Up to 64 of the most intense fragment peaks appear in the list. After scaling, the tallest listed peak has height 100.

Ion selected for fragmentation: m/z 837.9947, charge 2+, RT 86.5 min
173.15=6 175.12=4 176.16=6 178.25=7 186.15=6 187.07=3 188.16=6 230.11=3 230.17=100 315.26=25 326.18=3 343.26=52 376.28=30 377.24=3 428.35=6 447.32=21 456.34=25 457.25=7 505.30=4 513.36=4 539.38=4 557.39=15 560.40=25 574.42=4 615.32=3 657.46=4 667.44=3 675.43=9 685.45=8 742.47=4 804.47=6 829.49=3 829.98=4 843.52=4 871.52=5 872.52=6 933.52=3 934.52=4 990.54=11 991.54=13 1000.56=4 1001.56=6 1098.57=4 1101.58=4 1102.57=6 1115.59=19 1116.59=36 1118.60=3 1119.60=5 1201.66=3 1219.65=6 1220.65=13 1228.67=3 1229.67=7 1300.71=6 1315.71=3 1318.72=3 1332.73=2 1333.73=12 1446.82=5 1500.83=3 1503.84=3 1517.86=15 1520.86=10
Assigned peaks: y1 +K[TMT6plex] 376.28, y2 +A 447.32, y3 +I 560.40, y4 +D 675.43, y5 +E 804.47, y6 +E 933.52, y7 +G 990.54, y8 +Q 1118.60, y9 +T 1219.65, y10 +L 1332.73, b1 +[TMT6plex]-L 343.26, b2 +L 456.34, b3 +T 557.39, b4 +Q 685.45, b5 +G 742.47, b6 +E 871.52, b7 +E 1000.56, b8 +D 1115.59, b9 +I 1228.67, y8-NH3 1101.58, y10-NH3 1315.71, b3-H2O 539.38, b4-H2O 667.44, a1 315.26, a2 428.35, a4 657.46, a6 843.52, int(GE) 187.07, int(TQ) 230.11, tag ion 230.17, y7 isotope 991.54
Candidate: [TMT6plex]-LLTQGEEDIAK[TMT6plex] (very strong, 99%)
Elemental formula: C68[13C]8H129N15[15N]2O24
Backbone bonds with an ion: 10 of 10
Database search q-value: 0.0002
Source protein: Antitoxin (Dhaf_0569, B8FUY9)
Observed mass: 1673.975 Da
Residues whose order the peaks leave open: none

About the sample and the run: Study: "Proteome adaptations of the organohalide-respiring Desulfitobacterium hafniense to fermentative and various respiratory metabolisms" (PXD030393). Sample origin: Desulfitobacterium hafniense DCB-2. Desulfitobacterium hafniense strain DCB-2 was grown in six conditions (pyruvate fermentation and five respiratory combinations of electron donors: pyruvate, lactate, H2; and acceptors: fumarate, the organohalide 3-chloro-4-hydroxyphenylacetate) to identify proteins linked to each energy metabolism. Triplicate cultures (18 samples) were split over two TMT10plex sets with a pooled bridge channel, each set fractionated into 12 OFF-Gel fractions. Recorded for this sample: strain: DCB-2; material: cells; extract: OFF-Gel peptide fraction; fraction: 01. Digestion: trypsin. MS/MS on Orbitrap Fusion Lumos, fragmentation by HCD.